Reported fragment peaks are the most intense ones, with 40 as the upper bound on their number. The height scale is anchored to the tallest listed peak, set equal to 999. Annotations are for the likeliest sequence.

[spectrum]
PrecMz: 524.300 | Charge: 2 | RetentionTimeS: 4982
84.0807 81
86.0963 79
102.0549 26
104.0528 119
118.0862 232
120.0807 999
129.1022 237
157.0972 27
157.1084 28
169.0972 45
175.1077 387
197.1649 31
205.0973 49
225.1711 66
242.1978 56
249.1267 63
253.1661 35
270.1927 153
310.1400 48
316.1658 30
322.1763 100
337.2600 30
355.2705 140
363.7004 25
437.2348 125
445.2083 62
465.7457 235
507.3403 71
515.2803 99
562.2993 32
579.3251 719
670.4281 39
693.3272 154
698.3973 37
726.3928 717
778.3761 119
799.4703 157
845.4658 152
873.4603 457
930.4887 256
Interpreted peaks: 84.0807 (Imm-K-NH3), 86.0963 (Imm-L/I), 102.0549 (Imm-E), 104.0528 (Imm-M), 118.0862 (y1), 120.0807 (Imm-F), 249.1267 (y2), 316.1658 (int. PAF), 337.2600 (b3-H2O), 355.2705 (b3), 445.2083 (int. PAFE), 670.4281 (b6), 693.3272 (y6), 799.4703 (b7)
Suggested sequence: KLIPAFEMV
Reliability: high, 98%
Other possibilities: none in contention
Modified residues: none
Bond coverage: 4 of 8
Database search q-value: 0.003
Probably mixed in: RLPPDFFGV [z=2] - 175.1077 (y2), 270.1927 (b2), 322.1763 (y3), 579.3251 (b5), 726.3928 (b6), 778.3761 (y7), 873.4603 (b7), 930.4887 (b8)

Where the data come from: organism=Homo sapiens. Conditions of this sample: run type: fraction series; strain: SK-N-MC expressing HLA-A*02:01; material: cells; health: Ewing sarcoma; treatment: interferon gamma; dose: 100 IU/mL; time: 24 h; extract: HLA class I peptides (bb7.2 immunoprecipitation); fraction: 1. Undigested sample; no protease applied. The peptide ions were fragmented by HCD; the mass spectrometer was Orbitrap Fusion.